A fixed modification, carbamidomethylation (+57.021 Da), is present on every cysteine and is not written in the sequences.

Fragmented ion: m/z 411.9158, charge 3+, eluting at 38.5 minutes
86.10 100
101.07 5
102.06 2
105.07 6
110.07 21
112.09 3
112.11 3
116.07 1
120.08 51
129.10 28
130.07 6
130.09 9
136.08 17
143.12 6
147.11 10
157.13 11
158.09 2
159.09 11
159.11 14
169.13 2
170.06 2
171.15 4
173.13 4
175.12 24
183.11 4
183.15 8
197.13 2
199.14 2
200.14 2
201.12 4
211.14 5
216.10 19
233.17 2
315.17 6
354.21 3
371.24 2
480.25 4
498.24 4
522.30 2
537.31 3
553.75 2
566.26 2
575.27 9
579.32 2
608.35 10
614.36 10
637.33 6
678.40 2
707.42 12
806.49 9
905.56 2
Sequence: ISQVVVASFRK 0.99
Chemical formula: C56H96N16O15
Theoretical neutral mass: 1232.7241 Da
Share of listed intensity explained: 60%
Cleavages seen: 7 of 10
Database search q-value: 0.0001
From protein: Protein NRT1/ PTR FAMILY 8.3 (NPF8.3, P46032)
Residues: 266-276
Protein's organism: Arabidopsis thaliana
Annotation: 147.11 y1, 537.31 y4, 608.35 y5, 707.42 y6, 354.21 y6++, 806.49 y7, 905.56 y8, 201.12 b2, 129.10 y1-H2O, 130.09 y1-NH3, 183.11 b2-H2O, 173.13 a2, 171.15 int(VV-CO), 199.14 int(VV), 216.10 int(SQ), 315.17 int(SQV), 86.10 imm. L/I, 101.07 imm. Q, 112.09 imm. R-NH3, 120.08 imm. F

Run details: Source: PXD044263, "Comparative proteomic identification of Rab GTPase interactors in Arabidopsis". Material from Arabidopsis thaliana was analysed. The sample: strain: Col-0; material: roots; treatment: naphthyl acetic acid; dose: 5 µM; time: 3 days after treatment (17 days growth); medium: 0.3x Murashige and Skoog, 1% sucrose, liquid; extract: anti-GFP co-immunoprecipitation of crosslinked microsomes. Digestion enzyme: trypsin. Mass spectrometer used: Q Exactive.